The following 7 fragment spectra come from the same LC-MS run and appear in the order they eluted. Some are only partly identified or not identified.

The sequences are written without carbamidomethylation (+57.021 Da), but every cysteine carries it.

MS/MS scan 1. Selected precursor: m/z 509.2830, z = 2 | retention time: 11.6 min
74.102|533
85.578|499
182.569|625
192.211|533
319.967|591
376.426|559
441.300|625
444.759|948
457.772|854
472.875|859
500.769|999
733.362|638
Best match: RKPQFRGE (confidence 0.60)
Neutral mass: 1016.551 Da
What each peak is:
500.77 → precursor-NH3²⁺
733.36 → y6

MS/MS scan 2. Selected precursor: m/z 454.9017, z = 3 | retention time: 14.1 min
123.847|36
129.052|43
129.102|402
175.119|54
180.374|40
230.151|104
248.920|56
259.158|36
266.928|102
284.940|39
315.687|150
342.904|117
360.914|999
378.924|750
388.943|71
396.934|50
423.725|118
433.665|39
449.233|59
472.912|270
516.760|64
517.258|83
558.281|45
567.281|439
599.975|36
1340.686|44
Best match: TKTADTDEGLRR (confidence 0.90)
Modifications: none
Calculated mass: 1361.6899 Da
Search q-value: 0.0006
Source protein: acetyl-CoA C-acetyltransferase (BATR1942_10390, A0ABM5LYN8)
Neutral mass: 1361.683 Da
What each peak is:
567.28 → y10²⁺
315.69 → y5²⁺
423.73 → y7²⁺
230.15 → b2
517.26 → b5
516.76 → y9²⁺
449.23 → precursor-NH3³⁺
175.12 → y1
558.28 → y10-H2O²⁺

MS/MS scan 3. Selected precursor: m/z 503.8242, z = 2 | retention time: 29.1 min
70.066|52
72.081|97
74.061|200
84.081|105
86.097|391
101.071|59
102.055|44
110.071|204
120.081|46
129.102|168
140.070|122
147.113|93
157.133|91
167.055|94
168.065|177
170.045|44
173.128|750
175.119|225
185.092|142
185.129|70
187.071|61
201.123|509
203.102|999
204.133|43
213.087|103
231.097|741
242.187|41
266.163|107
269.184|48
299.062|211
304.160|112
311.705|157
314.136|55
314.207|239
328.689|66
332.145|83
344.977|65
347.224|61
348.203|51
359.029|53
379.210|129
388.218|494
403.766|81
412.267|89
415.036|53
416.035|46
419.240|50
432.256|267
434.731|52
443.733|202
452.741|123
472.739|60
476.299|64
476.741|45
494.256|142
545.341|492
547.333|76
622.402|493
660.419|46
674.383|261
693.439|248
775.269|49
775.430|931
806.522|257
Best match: SLLAPLHKK (confidence 0.99)
Modifications: none
Calculated mass: 1005.6335 Da
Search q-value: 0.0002
Source protein: Large ribosomal subunit protein uL2 (rplB, A0ABN3ZIV0)
Neutral mass: 1005.634 Da
What each peak is:
173.13 → a2
201.12 → b2
622.40 → y5
86.10 → imm(L/I)
806.52 → y7
693.44 → y6
314.21 → b3
110.07 → imm(H)
129.10 → y1-H2O
311.71 → y5²⁺
84.08 → imm(K-NH3)
147.11 → y1
412.27 → y3
403.77 → y7²⁺
476.30 → int PLHK
347.22 → y6²⁺
70.07 → imm(P)
348.20 → int PLH
419.24 → int APLH

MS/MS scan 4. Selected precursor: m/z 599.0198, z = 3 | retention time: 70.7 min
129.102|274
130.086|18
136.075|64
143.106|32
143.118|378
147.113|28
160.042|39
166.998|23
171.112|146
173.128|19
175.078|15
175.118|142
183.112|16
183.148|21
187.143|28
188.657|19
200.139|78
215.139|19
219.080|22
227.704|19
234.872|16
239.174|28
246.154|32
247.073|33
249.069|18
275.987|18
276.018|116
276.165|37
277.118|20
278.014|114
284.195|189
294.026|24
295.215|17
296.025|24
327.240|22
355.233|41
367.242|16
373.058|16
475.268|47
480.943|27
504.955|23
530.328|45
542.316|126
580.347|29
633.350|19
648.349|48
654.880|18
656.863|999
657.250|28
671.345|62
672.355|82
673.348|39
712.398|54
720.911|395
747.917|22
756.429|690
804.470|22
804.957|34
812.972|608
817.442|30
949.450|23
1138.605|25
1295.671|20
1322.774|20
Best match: GILAKPLREGTEIIER (confidence 0.90)
Modifications: none
Calculated mass: 1794.0363 Da
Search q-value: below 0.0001
Source protein: DNA-directed RNA polymerase subunit beta' (rpoC, A0ABM5M3F4)
Neutral mass: 1794.038 Da
What each peak is:
656.86 → y11²⁺
756.43 → y13²⁺
812.97 → y14²⁺
720.91 → y12²⁺
143.12 → a2
284.20 → b3
171.11 → b2
175.12 → y1
542.32 → y14³⁺
200.14 → int AK
712.40 → y12-NH3²⁺
648.35 → y11-NH3²⁺
530.33 → y4
355.23 → b4
817.44 → y7
327.24 → a4
747.92 → y13-NH3²⁺
367.24 → int PLR

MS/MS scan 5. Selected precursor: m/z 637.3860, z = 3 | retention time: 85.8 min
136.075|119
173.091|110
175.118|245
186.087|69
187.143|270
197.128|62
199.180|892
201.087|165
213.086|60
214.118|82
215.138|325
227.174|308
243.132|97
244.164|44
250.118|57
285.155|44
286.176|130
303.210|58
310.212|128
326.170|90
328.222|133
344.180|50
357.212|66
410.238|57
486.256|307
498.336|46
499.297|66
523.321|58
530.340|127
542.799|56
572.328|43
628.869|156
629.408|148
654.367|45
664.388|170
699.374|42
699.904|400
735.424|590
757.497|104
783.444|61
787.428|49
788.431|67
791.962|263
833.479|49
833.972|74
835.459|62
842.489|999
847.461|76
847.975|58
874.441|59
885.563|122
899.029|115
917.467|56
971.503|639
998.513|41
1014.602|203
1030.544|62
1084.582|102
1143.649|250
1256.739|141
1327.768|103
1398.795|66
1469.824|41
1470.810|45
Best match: IITLAAALEEQKVNLKR (confidence 0.99)
Modifications: none
Calculated mass: 1909.1360 Da
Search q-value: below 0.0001
Source protein: serine-type D-Ala-D-Ala carboxypeptidase (BATR1942_05375, A0ABM5LW03)
Neutral mass: 1909.136 Da
What each peak is:
842.49 → y15²⁺
199.18 → a2
735.42 → y13²⁺
699.90 → y12²⁺
215.14 → int IT
227.17 → b2
187.14 → int IT-CO
791.96 → y14²⁺
1143.65 → y9
175.12 → y1
1014.60 → y8
664.39 → y11²⁺
628.87 → y10²⁺
629.41 → y5
1256.74 → y10
328.22 → b3
286.18 → int TLA
310.21 → b3-H2O
530.34 → y4
885.56 → y7
899.03 → y16²⁺
757.50 → y6
1327.77 → y11
243.13 → int LE
214.12 → int VN
833.97 → y15-NH3²⁺
1398.80 → y12
499.30 → y8-NH3²⁺
357.21 → int TLAA
197.13 → int IT-H2O
783.44 → y14-NH3²⁺
303.21 → y2
833.48 → y15-H2O²⁺
572.33 → y9²⁺
1469.82 → y13

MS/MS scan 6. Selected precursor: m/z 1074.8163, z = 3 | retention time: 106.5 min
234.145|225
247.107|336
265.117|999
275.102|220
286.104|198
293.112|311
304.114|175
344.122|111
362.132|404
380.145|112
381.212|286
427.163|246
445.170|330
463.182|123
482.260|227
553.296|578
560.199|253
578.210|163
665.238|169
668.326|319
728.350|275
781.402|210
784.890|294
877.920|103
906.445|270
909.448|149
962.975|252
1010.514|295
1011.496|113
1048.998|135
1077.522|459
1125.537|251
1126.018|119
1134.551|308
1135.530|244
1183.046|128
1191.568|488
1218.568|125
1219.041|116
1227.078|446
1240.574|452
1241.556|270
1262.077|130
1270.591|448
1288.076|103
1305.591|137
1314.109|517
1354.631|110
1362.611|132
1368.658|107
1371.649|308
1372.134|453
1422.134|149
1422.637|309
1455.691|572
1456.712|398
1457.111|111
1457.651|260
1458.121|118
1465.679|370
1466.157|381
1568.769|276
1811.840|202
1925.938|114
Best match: EYSTDSSANNGGDLGWISKDDTQLDATFSK (confidence 0.99)
Modifications: none
Calculated mass: 3221.4273 Da
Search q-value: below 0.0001
Source protein: Foldase protein PrsA (prsA, A0ABM5LUI5)
Neutral mass: 3221.427 Da
What each peak is:
265.12 → a2
553.30 → y5
1455.69 → y13
1314.11 → y25²⁺
1191.57 → y22²⁺
1077.52 → y20²⁺
1240.57 → y11
1270.59 → y24²⁺
1227.08 → y23²⁺
362.13 → b3-H2O
1465.68 → y28²⁺
668.33 → y6
293.11 → b2
1422.64 → y27²⁺ isotope
1134.55 → y21²⁺
1010.51 → y9
784.89 → y14²⁺
381.21 → y3
1568.77 → y14
728.35 → y13²⁺
906.45 → y16²⁺
962.98 → y17²⁺
1125.54 → y10
482.26 → y4
234.15 → y2
275.10 → b2-H2O
781.40 → y7
286.10 → int STD-H2O
304.11 → int STD
665.24 → b6-H2O
578.21 → b5-H2O
1422.13 → y27²⁺
1305.59 → y25-NH3²⁺
1049.00 → y19²⁺
1362.61 → y26-H2O²⁺
1262.08 → y24-NH3²⁺
1183.05 → y22-NH3²⁺
1218.57 → y23-NH3²⁺
463.18 → b4-H2O
1126.02 → y21-NH3²⁺
1011.50 → y18-H2O²⁺
380.15 → b3
1368.66 → y12
877.92 → y15²⁺

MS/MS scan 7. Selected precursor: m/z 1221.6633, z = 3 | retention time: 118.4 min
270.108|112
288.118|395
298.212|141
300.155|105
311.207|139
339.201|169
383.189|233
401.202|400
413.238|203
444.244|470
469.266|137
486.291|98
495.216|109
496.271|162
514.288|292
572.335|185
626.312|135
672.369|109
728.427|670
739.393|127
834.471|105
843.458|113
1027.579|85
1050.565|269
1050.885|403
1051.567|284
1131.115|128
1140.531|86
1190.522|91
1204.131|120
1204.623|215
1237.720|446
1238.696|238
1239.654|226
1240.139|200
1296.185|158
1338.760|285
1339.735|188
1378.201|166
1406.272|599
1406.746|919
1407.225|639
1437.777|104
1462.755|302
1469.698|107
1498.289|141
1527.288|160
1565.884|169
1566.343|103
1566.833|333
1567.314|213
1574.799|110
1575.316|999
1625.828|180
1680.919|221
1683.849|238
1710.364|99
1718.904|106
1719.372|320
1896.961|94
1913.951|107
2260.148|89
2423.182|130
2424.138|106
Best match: IIADTPGAIGYLAFSYLTDDKVTPLAIDGVKPEAK (confidence 0.99)
Modifications: none
Calculated mass: 3661.9495 Da
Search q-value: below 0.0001
Source protein: Phosphate-binding protein (BATR1942_10810, A0ABM5LZ73)
Neutral mass: 3661.968 Da
What each peak is:
1575.32 → y30²⁺
728.43 → y7
1406.27 → y26²⁺
444.24 → y4
1237.72 → y12
401.20 → int IADT
288.12 → int ADT
1566.83 → y30-NH3²⁺
514.29 → b5
1338.76 → y13
1238.70 → b13-H2O
1239.65 → y23²⁺
1204.62 → b23-H2O²⁺
413.24 → b4
572.34 → y5
339.20 → int PGAI
496.27 → b5-H2O
1296.19 → y24²⁺
298.21 → b3
1498.29 → y28²⁺
739.39 → b8
1204.13 → y22²⁺
843.46 → y8
270.11 → int ADT-H2O
1718.90 → y33²⁺
300.16 → int IAD
834.47 → b9-H2O
1566.34 → y30-H2O²⁺
1710.36 → y33-NH3²⁺
486.29 → a5
1027.58 → y10

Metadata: organism=Bacillus atrophaeus ATCC 9372. Sample details: strain: ATCC 9372; material: spores; extract: SDS-PAGE single band, trypsin digest. Enzyme used for proteolysis: trypsin. Instrument used: Q Exactive HF.